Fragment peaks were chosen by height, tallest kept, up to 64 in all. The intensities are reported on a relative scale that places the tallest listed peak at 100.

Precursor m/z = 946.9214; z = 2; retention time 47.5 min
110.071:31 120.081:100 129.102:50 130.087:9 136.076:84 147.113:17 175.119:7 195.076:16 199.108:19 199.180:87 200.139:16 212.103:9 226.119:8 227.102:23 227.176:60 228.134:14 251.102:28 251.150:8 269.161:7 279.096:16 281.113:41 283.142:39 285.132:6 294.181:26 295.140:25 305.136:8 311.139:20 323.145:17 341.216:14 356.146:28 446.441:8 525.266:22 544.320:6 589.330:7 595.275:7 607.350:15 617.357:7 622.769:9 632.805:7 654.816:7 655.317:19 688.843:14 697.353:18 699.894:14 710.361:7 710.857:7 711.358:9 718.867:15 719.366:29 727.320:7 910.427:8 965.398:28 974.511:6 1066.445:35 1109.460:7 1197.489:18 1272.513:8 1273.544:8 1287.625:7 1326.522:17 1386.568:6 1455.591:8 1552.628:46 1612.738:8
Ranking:
  LLNPEEMTSRDYYFD (confidence 99%)
Calculated mass: 1891.8298 Da; Bonds covered: 8 of 14; Organism: Homo sapiens; Residues whose order the peaks leave open: S9-Y13, F14-D15
Matched peaks: 120.081 = F immonium; 136.076 = Y immonium; 199.108 = int PE-CO; 199.180 = a2; 200.139 = int LN-CO; 212.103 = int NP; 227.102 = int PE; 227.176 = b2; 228.134 = int LN; 251.102 = int DY-CO; 279.096 = int DY; 281.113 = y2; 283.142 = int YF-CO; 311.139 = int YF; 341.216 = b3; 356.146 = int PEE; 910.427 = b8-H2O; 965.398 = y7; 1066.445 = y8; 1197.489 = y9; 1326.522 = y10; 1455.591 = y11; 1552.628 = y12; 1612.738 = b13

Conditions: The sample was taken from Homo sapiens. The fragmentation method was HCD.